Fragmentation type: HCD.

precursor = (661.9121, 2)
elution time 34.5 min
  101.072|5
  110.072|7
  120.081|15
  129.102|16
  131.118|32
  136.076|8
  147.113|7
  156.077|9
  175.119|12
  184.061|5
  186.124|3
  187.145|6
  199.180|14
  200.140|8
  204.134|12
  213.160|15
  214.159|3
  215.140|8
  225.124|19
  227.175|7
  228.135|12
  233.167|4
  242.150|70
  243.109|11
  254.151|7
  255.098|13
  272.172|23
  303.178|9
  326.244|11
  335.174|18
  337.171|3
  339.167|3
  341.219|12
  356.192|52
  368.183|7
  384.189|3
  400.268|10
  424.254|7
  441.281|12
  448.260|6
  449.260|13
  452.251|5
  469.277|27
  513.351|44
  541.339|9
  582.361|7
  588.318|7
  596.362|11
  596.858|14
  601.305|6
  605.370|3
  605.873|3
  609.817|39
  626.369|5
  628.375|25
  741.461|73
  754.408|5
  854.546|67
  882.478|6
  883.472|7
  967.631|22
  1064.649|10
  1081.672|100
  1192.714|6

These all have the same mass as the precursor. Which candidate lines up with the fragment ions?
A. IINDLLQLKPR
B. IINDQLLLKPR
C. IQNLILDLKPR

Option: C; peptide: IQNLILDLKPR. Counting the matched b and y ions gives 7 for A, 7 for B and 15 for C.

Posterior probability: 0.99
Identified fragments: 101.072 is imm. Q | 175.119 is y1+ | 199.180 is int LI-CO | 200.140 is int NL-CO | 225.124 is b2-NH3+ | 227.175 is int LI | 228.135 is int NL | 242.150 is b2+ | 243.109 is int QN | 272.172 is y2+ | 339.167 is b3-NH3+ | 341.219 is int NLI | 356.192 is b3+ | 400.268 is y3+ | 441.281 is a4+ | 452.251 is b4-NH3+ | 469.277 is b4+ | 513.351 is y4+ | 541.339 is y9++ | 582.361 is b5+ | 596.362 is y10-H2O++ | 596.858 is y10-NH3++ | 605.370 is y10++ | 605.873 is y10++ iso1 | 628.375 is y5+ | 741.461 is y6+ | 854.546 is y7+ | 967.631 is y8+ | 1064.649 is y9-NH3+ | 1081.672 is y9+ | 1192.714 is y10-NH3+